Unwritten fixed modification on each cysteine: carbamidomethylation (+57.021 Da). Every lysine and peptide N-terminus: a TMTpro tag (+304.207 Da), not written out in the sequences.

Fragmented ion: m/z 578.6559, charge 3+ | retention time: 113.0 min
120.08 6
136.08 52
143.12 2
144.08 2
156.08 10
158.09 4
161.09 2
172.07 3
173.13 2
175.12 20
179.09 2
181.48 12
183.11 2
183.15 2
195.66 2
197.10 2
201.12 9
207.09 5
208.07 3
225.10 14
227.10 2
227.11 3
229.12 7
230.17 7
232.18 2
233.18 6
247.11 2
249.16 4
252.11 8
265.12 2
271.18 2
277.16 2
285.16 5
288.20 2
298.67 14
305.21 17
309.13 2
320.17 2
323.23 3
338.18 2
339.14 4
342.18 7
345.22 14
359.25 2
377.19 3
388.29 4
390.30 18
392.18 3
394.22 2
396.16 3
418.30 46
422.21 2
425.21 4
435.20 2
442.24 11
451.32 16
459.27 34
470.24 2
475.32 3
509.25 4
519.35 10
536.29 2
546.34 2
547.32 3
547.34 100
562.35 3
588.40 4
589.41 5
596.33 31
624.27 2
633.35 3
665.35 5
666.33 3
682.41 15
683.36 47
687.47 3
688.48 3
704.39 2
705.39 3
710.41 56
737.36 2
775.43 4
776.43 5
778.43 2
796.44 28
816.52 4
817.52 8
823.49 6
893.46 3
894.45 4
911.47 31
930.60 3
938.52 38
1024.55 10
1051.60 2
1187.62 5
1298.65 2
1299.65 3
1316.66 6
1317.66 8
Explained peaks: 175.12: y1 +R; 288.20: y2 +L; 345.22: y3 +G; 459.27: y4 +N; 596.33: y5 +H; 298.67: y5++; 683.36: y6 +S; 342.18: y6++; 796.44: y7 +L; 911.47: y8 +D; 1024.55: y9 +L; 1187.62: y10 +Y; 1316.66: y11 +E; 418.30: b1 +I; 547.34: b2 +E; 710.41: b3 +Y; 823.49: b4 +L; 938.52: b5 +D; 1051.60: b6 +L; 158.09: y1-NH3; 271.18: y2-NH3; 442.24: y4-NH3; 665.35: y6-H2O; 666.33: y6-NH3; 778.43: y7-H2O; 893.46: y8-H2O; 894.45: y8-NH3; 1298.65: y11-H2O; 390.30: a1; 519.35: a2; 682.41: a3; 144.08: int(NG-CO); 172.07: int(NG); 173.13: int(LS-CO); 183.11: int(LS-H2O); 197.10: int(SH-CO); 201.12: int(LS); 207.09: int(SH-H2O); 225.10: int(SH); 229.12: int(LD); 249.16: int(YL-CO); 252.11: int(HN); 277.16: int(YL); 285.16: int(NGL); 309.13: int(HNG); 320.17: int(LSH-H2O); 338.18: int(LSH); 339.14: int(SHN); 392.18: int(YLD); 396.16: int(SHNG); 422.21: int(HNGL); 136.08: imm Y; 305.21: whole tag; 1299.65: y11-H2O isotope; 1317.66: y11 isotope
Suggested sequence: IEYLDLSHNGLR [0.99]
Modified residues: only the fixed ones; Mass error: +1.5 ppm; Share of listed intensity explained: 81%; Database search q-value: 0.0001; Source protein: Nischarin (Nisch, Q80TM9); Protein positions: 314-325; Protein's organism: Mus musculus; Stretches of unproven order: none

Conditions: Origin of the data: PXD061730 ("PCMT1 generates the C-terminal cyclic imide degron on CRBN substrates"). Species listed for the study: Homo sapiens and Mus musculus. The study tests whether the enzyme PCMT1 forms the C-terminal cyclic imide degron recognised by cereblon (CRBN), and how PCMT1 and CRBN regulate substrates such as GLUL and PPA1. The deposited runs are high-pH fractions of one TMT-multiplexed proteome of hippocampus from wild-type and Crbn knockout mice, with 4 mice per genotype. Experimental condition: run type: fraction series; material: hippocampus; tmt channels: wild type and Crbn knockout mice (4 each); fraction: 14. The digest was prepared with trypsin. Acquisition: HCD on Orbitrap Eclipse.